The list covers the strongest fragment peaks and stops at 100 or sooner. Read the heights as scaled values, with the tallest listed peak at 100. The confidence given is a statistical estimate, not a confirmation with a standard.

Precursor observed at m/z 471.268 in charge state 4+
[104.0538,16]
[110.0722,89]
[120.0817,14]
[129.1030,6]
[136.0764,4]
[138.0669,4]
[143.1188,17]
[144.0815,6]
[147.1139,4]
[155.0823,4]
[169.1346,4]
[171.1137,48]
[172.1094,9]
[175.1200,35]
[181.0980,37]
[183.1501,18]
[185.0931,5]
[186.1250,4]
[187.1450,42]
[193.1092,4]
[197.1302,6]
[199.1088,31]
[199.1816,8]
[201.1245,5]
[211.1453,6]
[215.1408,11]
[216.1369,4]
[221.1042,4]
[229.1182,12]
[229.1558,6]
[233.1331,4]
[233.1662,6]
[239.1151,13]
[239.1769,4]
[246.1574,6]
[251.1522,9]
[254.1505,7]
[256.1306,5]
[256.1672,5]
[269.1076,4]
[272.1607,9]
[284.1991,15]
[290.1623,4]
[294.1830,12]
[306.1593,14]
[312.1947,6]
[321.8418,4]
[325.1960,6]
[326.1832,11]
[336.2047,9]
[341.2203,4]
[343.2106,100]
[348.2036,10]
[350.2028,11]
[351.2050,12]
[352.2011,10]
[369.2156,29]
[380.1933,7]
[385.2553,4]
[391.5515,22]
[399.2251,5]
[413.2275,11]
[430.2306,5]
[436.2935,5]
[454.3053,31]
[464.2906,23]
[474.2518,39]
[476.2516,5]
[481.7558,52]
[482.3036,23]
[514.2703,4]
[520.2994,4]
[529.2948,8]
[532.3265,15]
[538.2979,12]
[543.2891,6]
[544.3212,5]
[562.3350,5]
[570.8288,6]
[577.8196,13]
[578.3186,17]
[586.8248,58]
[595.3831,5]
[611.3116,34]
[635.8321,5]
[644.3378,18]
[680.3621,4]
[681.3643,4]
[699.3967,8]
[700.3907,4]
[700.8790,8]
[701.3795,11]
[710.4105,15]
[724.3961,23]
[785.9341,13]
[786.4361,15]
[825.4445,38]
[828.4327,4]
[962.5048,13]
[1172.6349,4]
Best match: PTLGLIDPLHTLHMPAR
Probability: 99%
PTMs: none | Elemental formula: C85H140N24O22S | Monoisotopic mass: 1881.0295 Da | Explained intensity: 84% | Backbone bonds with an ion: 15 of 16 | Species: Homo sapiens | Order taken from the database: P1-T2
Matched peaks:
343.21 → y3
110.07 → imm(H)
586.82 → y10 2+
481.76 → y8 2+
171.11 → a2
187.15 → internal TL-CO
474.25 → y4
825.44 → y7
181.10 → b2-H2O
175.12 → y1
611.31 → y5
199.11 → b2
454.31 → a5
369.22 → b4
724.40 → y6
482.30 → b5
464.29 → b5-H2O
391.55 → y10 3+
644.34 → y11 2+
183.15 → internal PL-CO
578.32 → y10-H2O 2+ iso1
104.05 → imm(M)
284.20 → a3
710.41 → b7
786.44 → y14 2+ iso1
306.16 → y5 2+
577.82 → y10-H2O 2+
239.12 → internal HT
785.93 → y14 2+
962.50 → y8
294.18 → b3-H2O
351.21 → b4-H2O
538.30 → y9 2+
229.12 → y4-NH3 2+
215.14 → internal TL
413.23 → y7 2+
701.38 → y12 2+ iso1
326.18 → y3-NH3
352.20 → internal LHT
348.20 → internal PLH
251.15 → internal LH
272.16 → internal TLG
172.11 → y3 2+
699.40 → internal PLHTLH
700.88 → y12 2+
529.29 → y9-H2O 2+
254.15 → internal TLG-H2O
211.15 → internal PL
197.13 → internal TL-H2O
312.19 → b3
246.16 → y2
570.83 → b11-H2O 2+
399.23 → internal GLID
562.34 → internal PLHTL
595.38 → b6
341.22 → a4
520.30 → b10-H2O 2+
221.10 → internal HT-H2O
269.11 → internal HM
1172.63 → y10

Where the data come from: The biological source of the sample is Homo sapiens. Enzymatic digestion was performed using trypsin. The data were collected using HCD fragmentation.